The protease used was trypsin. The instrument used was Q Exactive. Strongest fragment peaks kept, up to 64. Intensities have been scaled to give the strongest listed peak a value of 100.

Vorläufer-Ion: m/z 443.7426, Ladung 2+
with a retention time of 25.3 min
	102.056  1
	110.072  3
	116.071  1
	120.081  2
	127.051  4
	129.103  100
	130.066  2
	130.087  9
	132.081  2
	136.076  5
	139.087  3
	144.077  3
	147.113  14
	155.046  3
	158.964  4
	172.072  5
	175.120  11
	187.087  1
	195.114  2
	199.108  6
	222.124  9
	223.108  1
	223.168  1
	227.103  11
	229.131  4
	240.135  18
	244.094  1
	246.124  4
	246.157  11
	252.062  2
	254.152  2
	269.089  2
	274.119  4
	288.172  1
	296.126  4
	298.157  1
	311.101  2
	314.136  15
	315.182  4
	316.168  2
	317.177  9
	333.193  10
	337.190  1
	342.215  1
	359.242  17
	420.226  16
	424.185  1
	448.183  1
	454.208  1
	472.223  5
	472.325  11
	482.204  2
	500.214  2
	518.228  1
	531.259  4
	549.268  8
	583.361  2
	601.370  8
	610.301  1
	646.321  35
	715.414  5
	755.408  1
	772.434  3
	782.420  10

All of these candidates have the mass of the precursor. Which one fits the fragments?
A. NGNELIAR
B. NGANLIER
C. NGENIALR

Candidate A. The number of matched b and y ions is 8 for A, 4 for B and 6 for C.

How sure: confident, 99%
Peak assignments:
359.24	y(3)
175.12	y(1)
246.16	y(2)
472.33	y(4)
601.37	y(5)
715.41	y(6)
172.07	b(2)
229.13	y(2)-NH3
772.43	y(7)
144.08	a(2)
155.05	b(2)-NH3
583.36	y(5)-H2O
269.09	b(3)-NH3
755.41	y(7)-NH3
102.06	Imm-E
342.22	y(3)-NH3